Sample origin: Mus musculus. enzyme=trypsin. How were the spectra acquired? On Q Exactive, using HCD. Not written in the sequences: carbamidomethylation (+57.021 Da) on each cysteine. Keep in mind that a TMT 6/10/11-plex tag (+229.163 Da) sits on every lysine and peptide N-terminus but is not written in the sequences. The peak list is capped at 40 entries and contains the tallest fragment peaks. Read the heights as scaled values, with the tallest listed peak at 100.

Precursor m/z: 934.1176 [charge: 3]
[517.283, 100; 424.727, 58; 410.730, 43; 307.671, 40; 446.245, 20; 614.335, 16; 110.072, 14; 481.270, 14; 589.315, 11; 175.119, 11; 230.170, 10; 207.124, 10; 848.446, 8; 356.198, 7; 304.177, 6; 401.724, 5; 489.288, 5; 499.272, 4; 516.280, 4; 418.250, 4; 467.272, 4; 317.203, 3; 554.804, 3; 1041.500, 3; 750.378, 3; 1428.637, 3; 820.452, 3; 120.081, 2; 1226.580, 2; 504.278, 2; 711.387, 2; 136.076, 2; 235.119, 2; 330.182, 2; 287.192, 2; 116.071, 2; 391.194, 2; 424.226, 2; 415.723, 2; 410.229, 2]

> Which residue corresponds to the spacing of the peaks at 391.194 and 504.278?
The gap is 113.084, which matches leucine or isoleucine (L/I), residue mass 113.084.

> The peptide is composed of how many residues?
Residues: 22.

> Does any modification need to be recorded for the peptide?
Yes, it is modified: oxidation on M18.

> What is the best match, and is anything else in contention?
SEAPPHIFSISDNAYQYM[Oxidation]LTDR
ID confidence: 99%
Runners-up: none

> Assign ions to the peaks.
  110.072 immonium H
  120.081 immonium F
  136.076 immonium Y
  175.119 y1+
  207.124 PH-CO internal
  230.170 whole tag
  235.119 PH internal
  317.203 b1+
  391.194 y3+
  415.723 b6-H2O++
  418.250 a2+
  424.727 b6++
  446.245 b2+
  481.270 b7++
  489.288 a3+
  499.272 b3-H2O+
  504.278 y4+
  517.283 b3+
  554.804 b8++
  589.315 b9-H2O++
  614.335 b4+
  711.387 b5+
  750.378 y6-CH4SO+
  820.452 a6+
  848.446 b6+
  1041.500 y8-CH4SO+
  1226.580 y10-CH4SO+
  1428.637 y12-CH4SO+

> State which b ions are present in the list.
b1, b2, b3, b4, b5, b6, b7 and b8.

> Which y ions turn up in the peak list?
y1, y3 and y4.

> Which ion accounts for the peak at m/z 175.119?
m/z 175.119 is assigned as y1+, that is, the last residue (R), charge 1+.

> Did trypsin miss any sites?
None were missed.